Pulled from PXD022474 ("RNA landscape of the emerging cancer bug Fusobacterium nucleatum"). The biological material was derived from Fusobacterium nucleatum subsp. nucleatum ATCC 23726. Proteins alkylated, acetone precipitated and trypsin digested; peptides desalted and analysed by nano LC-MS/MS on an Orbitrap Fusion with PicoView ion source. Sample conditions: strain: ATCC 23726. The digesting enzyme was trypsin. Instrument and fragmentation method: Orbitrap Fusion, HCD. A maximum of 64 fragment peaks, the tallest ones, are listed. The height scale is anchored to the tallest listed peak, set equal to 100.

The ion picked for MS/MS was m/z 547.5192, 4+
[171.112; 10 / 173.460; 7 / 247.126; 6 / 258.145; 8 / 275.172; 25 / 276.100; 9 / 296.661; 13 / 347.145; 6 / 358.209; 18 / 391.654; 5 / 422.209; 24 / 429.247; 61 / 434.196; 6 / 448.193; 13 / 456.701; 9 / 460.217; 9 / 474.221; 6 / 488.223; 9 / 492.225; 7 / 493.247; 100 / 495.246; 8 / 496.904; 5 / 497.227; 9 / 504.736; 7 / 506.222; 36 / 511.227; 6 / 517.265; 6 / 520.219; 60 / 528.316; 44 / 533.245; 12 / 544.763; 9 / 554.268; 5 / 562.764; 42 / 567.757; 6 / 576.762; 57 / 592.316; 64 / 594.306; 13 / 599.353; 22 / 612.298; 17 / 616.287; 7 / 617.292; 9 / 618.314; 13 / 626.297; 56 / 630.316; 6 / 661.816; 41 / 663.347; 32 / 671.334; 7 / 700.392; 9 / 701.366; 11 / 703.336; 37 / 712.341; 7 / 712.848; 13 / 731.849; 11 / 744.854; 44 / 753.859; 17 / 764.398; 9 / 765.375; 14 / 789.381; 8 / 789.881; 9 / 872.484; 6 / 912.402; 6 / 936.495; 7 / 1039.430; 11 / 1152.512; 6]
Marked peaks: 493.247 [y5], 592.316 [y6], 429.247 [y5-CH4SO], 520.219 [b10 2+], 576.762 [b11 2+], 626.297 [b12 2+], 528.316 [y6-CH4SO], 661.816 [b13 2+], 703.336 [b14-H2O 2+], 663.347 [y7], 275.172 [y3], 422.209 [y4], 599.353 [y7-CH4SO], 358.209 [y4-CH4SO], 753.859 [b15-H2O 2+], 296.661 [y6 2+], 1039.430 [b10], 171.112 [internal-GL], 764.398 [y8], 276.100 [internal-AM[+15.9949]G], 617.292 [b12-H2O 2+], 789.881 [b16-H2O 2+ isotope], 789.381 [b16-H2O 2+], 258.145 [b3], 712.341 [b14 2+], 936.495 [y10], 347.145 [b10 3+], 247.126 [y5 2+], 567.757 [b11-H2O 2+], 1152.512 [b11], 872.484 [y10-CH4SO]
Match: SGLSDHTM[+15.9949]GHLVATTAVAM[+15.9949]GAK (99%)
Monoisotopic mass: 2186.0460 Da; Species: Fusobacterium nucleatum; Neutral mass: 2186.048 Da; Order not shown by the fragments: S1-L3, S4-H10, G20-K22